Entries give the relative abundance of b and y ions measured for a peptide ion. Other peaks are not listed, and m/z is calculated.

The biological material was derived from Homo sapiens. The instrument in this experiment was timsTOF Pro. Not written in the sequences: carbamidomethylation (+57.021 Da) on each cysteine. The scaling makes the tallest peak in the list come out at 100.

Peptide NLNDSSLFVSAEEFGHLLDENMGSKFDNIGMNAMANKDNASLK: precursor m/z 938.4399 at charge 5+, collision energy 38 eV
228.1343 39 b2
260.1969 36 y2
342.1772 39 b3
457.2041 20 b4
544.2361 39 b5
704.3396 43 y13++
846.4138 46 y16++
889.4738 43 y8
891.4207 49 b8
960.5109 54 y9
987.4838 79 b18++
1113.5358 57 y21++
1236.0774 100 y23++
1260.5710 42 b23++

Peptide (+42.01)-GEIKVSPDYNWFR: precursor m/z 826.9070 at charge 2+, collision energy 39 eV
342.1660 66 b3
569.3293 26 b5
656.3614 92 b6
785.3729 67 y5
997.4526 47 y7
1084.4846 62 y8
1183.5531 99 y9
1311.6481 100 y10

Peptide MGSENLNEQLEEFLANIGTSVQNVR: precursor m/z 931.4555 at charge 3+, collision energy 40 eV
276.1013 9 b3
388.2303 13 y3
402.2221 10 y7++
405.1439 6 b4
430.7329 10 y8++
487.2749 22 y9++
516.2889 16 y4
519.1868 9 b5
544.2964 12 y10++
579.8149 11 y11++
615.3573 26 y5
632.2708 7 b6
636.3569 11 y12++
702.3893 14 y6
709.8912 13 y13++
746.3138 11 b7
774.4125 5 y14++
803.4370 17 y7
838.9338 11 y15++
860.4584 100 y8
875.3564 6 b8
973.5425 12 y9
1003.4149 6 b9
1024.0264 1 y18++
1087.5854 19 y10
1116.4990 7 b10
1158.6226 17 y11
1245.5416 6 b11
1271.7067 6 y12
1302.6487 3 y23++
1374.5842 9 b12
1418.7750 4 y13
1521.6526 7 b13
1634.7367 2 b14

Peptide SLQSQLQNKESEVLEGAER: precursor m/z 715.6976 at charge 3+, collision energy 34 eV
432.2201 59 y4
561.2627 11 y5
657.3566 26 b6
674.3468 44 y6
736.3730 42 b13++
773.4152 6 y7
785.4152 19 b7
801.4101 48 y14++
865.4394 41 y15++
902.4578 36 y8
908.9554 100 y16++
972.9847 42 y17++
989.4898 29 y9
1471.7388 38 b13

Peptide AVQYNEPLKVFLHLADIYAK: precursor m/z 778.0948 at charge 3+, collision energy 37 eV
299.1714 94 b3
381.2133 24 y3
462.2347 37 b4
465.7558 89 y8++
494.2973 65 y4
522.2979 46 y9++
609.3243 100 y5
680.3614 89 y6
705.3203 64 b6
770.4196 70 b13++
793.4454 75 y7
802.3730 25 b7
814.4822 89 y14++
879.0034 53 y15++
919.9936 63 b16++
930.5043 47 y8
936.0249 43 y16++
976.5356 46 b17++
1017.5566 96 y17++
1043.5884 49 y9
1081.5858 73 y18++
1142.6205 20 b10
1190.6569 57 y10
1289.6888 36 b11
1402.7729 43 b12

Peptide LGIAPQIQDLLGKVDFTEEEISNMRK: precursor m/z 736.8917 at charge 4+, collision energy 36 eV
284.1969 100 b3
303.2139 47 y2
355.2340 17 b4
434.2544 29 y3
439.2317 53 y7++
503.7529 48 y8++
548.2973 37 y4
568.2742 60 y9++
580.3453 12 b6
618.7981 42 y10++
635.3293 57 y5
692.3323 65 y11++
693.4294 63 b7
748.4134 41 y6
799.3799 37 y13++
863.4274 55 y14++
877.4560 48 y7
891.9382 45 y15++
936.5149 47 b9
1005.0222 60 y17++
1006.4986 40 y8
1062.5358 47 y18++
1126.5649 50 y19++
1135.5411 28 y9
1183.1071 39 y20++
1247.1364 39 y21++
1295.6627 42 y22++
1383.6573 24 y11

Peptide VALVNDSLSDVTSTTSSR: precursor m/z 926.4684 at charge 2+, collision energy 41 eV
262.1510 100 y2
284.1969 99 b3
383.2653 70 b4
450.2307 81 y4
497.3082 97 b5
551.2784 65 y5
612.3351 47 b6
638.3104 68 y6
699.3672 82 b7
739.3581 69 y7
812.4512 10 b8
838.4265 82 y8
899.4833 89 b9
953.4534 77 y9
1040.4855 77 y10
1113.5786 40 b11
1153.5696 48 y11
1240.6016 45 y12
1355.6285 69 y13
1469.6714 44 y14

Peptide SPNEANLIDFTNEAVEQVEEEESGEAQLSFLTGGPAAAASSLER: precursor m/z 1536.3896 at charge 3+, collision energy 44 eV
591.3097 67 y5
613.2576 100 b6
662.3468 91 y6
726.3417 65 b7
733.3839 32 y7
875.4581 24 y9
923.9865 54 y19++
1017.0186 30 y21++
1187.6014 33 y13

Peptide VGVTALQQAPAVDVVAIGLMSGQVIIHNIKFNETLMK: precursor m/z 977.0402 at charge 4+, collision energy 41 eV
428.2504 44 b5
492.2850 35 y4
541.3344 41 b6
619.3341 100 y10++
669.3930 59 b7
797.4516 55 b8
800.9476 60 y13++
850.4818 20 y14++
868.4887 38 b9
882.4390 38 y7
943.0219 39 y16++
1010.5339 41 y8
1036.5786 30 b11
1052.0581 32 y18++
1108.6001 60 y19++
1123.6180 52 y9
1137.1108 62 y20++
1193.6530 49 y21++
1229.1715 41 y22++
1250.6740 31 b13
1278.7057 35 y23++
1328.2399 45 y24++
1349.7423 20 b14

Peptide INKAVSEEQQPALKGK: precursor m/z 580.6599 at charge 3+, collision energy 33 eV
307.2052 52 y6++
332.2292 41 y3
516.3504 29 y5
613.4032 100 y6
742.4094 56 b7
869.5203 49 y8
1214.6376 14 y11

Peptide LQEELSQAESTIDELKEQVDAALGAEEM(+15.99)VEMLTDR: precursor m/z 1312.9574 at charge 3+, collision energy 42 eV
391.1936 92 y3
790.8683 91 y14++
863.4291 75 y7
1010.4645 88 y8
1036.5051 49 b18++
1086.0393 100 b19++
1271.1320 43 b23++
1329.6532 41 b12
1444.6802 49 b13
1509.6924 35 y13